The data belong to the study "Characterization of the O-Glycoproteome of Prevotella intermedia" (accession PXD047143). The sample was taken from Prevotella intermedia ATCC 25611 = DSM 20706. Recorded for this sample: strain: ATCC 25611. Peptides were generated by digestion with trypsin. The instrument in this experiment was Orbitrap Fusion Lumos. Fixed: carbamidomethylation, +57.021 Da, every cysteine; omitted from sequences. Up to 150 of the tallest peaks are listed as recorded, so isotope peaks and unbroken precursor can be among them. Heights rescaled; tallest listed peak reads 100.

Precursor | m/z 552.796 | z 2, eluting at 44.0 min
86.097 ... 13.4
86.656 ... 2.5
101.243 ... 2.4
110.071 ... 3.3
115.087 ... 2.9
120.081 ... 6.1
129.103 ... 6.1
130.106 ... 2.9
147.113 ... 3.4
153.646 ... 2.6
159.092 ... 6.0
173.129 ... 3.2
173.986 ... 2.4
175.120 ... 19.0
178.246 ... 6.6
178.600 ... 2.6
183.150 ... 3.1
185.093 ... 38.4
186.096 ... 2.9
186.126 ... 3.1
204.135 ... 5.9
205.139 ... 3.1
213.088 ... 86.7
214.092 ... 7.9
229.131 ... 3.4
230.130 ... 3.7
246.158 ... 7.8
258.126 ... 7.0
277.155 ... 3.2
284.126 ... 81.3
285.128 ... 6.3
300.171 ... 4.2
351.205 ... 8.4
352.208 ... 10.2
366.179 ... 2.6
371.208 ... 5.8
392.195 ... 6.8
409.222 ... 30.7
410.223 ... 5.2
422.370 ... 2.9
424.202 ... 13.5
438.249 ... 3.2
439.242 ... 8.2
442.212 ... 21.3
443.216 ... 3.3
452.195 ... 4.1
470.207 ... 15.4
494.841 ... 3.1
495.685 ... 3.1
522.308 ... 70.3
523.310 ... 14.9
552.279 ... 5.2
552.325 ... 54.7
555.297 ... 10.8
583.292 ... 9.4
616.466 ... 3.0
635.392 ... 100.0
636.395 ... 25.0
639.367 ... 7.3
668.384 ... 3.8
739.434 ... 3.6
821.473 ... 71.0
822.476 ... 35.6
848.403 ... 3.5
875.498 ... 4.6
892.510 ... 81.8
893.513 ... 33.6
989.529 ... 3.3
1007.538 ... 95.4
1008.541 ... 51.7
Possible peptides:
1. PDAWLLYAR [99%]
PTMs: none | Formula: C53H77N13O13 | Backbone bonds with an ion: 8 of 8 | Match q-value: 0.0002
Matched peaks: 86.097 -> Imm-L/I; 159.092 -> Imm-W; 175.120 -> y1; 185.093 -> a2; 186.096 -> a2 isotope; 213.088 -> b2; 214.092 -> b2 isotope; 229.131 -> y2-NH3; 230.130 -> internal AW-CO; 246.158 -> y2; 258.126 -> internal AW; 277.155 -> internal LY; 284.126 -> b3; 285.128 -> b3 isotope; 300.171 -> internal WL; 371.208 -> internal AWL; 392.195 -> y3-NH3; 409.222 -> y3; 410.223 -> y3 isotope; 438.249 -> y7-NH3^2; 442.212 -> a4; 443.216 -> a4 isotope; 452.195 -> b4-H2O; 470.207 -> b4; 522.308 -> y4; 523.310 -> y4 isotope; 555.297 -> a5; 583.292 -> b5; 635.392 -> y5; 636.395 -> y5 isotope; 821.473 -> y6; 822.476 -> y6 isotope; 892.510 -> y7; 893.513 -> y7 isotope; 989.529 -> y8-H2O; 1007.538 -> y8; 1008.541 -> y8 isotope